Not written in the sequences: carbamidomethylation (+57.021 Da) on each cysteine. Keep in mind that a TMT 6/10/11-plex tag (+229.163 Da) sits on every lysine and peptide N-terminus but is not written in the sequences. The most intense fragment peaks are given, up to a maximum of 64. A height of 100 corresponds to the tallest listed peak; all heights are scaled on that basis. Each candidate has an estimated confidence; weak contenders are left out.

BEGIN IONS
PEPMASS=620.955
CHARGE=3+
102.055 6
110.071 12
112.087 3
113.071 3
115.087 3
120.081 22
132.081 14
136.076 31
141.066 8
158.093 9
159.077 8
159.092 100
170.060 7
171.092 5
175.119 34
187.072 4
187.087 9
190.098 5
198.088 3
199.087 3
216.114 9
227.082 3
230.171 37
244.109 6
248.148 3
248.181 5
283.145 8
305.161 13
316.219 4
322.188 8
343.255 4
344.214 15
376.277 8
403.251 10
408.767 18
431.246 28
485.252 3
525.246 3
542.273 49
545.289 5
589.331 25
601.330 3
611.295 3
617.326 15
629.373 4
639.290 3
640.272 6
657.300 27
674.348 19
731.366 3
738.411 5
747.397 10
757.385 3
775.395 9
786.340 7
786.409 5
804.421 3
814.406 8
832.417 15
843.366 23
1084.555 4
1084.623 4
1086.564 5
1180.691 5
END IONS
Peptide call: NSWGTGWGEN[Deamidated]GYFR
Posterior probability: 99%
PTMs: deamidation on N10
Molecular formula: C82[13C]4H114N21[15N]O25
Calculated monoisotopic mass: 1859.8430 Da
Bond coverage: 13 of 13
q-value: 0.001
Source protein: Dipeptidyl peptidase 1 (CTSC, P53634)
Protein positions: 427-440
Measured neutral mass: 1859.843 Da
Peaks accounted for: {"Imm-W": 159.092, "y4": 542.273, "cleaved tag": 230.171, "y1": 175.119, "Imm-Y": 136.076, "b2": 431.246, "y5": 657.300, "a3": 589.331, "y7": 843.366, "Imm-F": 120.081, "b4": 674.348, "b6": 832.417, "b1": 344.214, "b3": 617.326, "y2-NH3": 305.161, "a5": 747.397, "a2": 403.251, "b5": 775.395, "y1-NH3": 158.093, "int WG-CO": 216.114, "b6-H2O": 814.406, "int GT": 159.077, "y2": 322.188, "int GT-H2O": 141.066, "y6": 786.340, "int WG": 244.109, "Imm-E": 102.055, "y5-NH3": 640.272, "int GE": 187.072, "a1": 316.219, "a6": 804.421, "b5-H2O": 757.385, "y3": 485.252, "Imm-R-NH3": 112.087, "y4-NH3": 525.246}

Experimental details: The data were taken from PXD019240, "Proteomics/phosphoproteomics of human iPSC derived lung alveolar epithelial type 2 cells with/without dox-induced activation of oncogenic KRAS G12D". The sample derives from Homo sapiens. Conditions of this sample: strain: iPSC line with NKX2-1 GFP and SFTPC tdTomato reporters; material: iPSC-derived alveolar epithelial type 2 cells; genotype: doxycycline-inducible KRAS G12D in AAVS1; extract: whole proteome; tmt mix: doxycycline vs vehicle. Proteins were cut into peptides with trypsin. Run on Q Exactive HF-X. Fragments with a clear isotope pattern were recalculated as singly charged ions.